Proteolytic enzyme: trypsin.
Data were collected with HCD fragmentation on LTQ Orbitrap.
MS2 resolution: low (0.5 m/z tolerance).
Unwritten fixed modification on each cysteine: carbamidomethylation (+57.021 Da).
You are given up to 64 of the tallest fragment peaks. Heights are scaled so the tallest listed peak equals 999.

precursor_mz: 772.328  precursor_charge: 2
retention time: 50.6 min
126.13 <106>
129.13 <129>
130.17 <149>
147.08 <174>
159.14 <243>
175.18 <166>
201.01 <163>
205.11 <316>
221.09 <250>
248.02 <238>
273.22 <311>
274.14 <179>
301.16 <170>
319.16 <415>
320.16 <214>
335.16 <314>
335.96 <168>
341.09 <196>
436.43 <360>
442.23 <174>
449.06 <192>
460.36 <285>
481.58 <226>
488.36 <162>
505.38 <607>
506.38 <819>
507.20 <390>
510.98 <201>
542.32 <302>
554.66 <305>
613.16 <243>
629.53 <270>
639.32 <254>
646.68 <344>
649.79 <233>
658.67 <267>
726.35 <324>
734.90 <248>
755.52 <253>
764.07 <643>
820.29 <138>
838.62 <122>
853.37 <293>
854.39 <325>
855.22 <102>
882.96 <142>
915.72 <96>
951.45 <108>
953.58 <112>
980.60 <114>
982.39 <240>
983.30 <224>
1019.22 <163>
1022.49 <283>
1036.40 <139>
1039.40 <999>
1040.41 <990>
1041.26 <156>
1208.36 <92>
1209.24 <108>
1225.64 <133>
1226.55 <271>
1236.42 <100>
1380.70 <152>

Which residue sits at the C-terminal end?
K (lysine).

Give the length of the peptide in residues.
Length: 14 residues.

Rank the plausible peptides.
#1 FGNWGECDAATSTK, high, 99%

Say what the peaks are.
y10 1039.40 | b4 505.38 | b3 319.16 | y4 436.43 | b2 205.11 | y3 335.16 | y8 853.37 | imm. W 159.14 | y9 982.39 | y2 248.02 | y1 147.08 | b3-H2O 301.16 | y1-NH3 130.17 | y11 1225.64 | y1-H2O 129.13

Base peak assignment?
m/z 1039.40 is y10: the last 10 residues (GECDAATSTK), charge 1+.